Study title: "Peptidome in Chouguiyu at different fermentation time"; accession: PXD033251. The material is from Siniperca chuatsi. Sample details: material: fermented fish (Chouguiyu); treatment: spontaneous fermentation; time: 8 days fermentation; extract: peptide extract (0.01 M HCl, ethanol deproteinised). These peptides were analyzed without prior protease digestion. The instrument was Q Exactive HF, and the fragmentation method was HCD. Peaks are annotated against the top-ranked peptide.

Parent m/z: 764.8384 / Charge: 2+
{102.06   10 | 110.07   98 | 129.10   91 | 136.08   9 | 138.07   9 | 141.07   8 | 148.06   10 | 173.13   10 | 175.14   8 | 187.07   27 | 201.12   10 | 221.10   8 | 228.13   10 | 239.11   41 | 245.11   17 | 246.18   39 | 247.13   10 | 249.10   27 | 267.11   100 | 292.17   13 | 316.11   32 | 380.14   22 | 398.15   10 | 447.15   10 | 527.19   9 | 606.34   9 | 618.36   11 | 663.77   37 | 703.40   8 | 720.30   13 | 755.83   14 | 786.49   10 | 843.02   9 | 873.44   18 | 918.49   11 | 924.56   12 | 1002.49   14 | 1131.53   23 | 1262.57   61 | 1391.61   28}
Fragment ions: 102.06: imm. E | 110.07: imm. H | 187.07: int AD | 239.11: a2 | 249.10: b2-H2O | 267.11: b2 | 380.14: b3-H2O | 398.15: b3 | 527.19: b4 | 663.77: b11^2 | 755.83: p-H2O^2 | 873.44: y8 | 1002.49: y9 | 1131.53: y10 | 1262.57: y11 | 1391.61: y12
Call: HEMEEAQERADIA (confident)
Modified residues: none; Theoretical neutral mass: 1527.6624 Da; Backbone bonds with an ion: 6 of 12; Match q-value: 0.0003; Precursor neutral mass: 1527.662 Da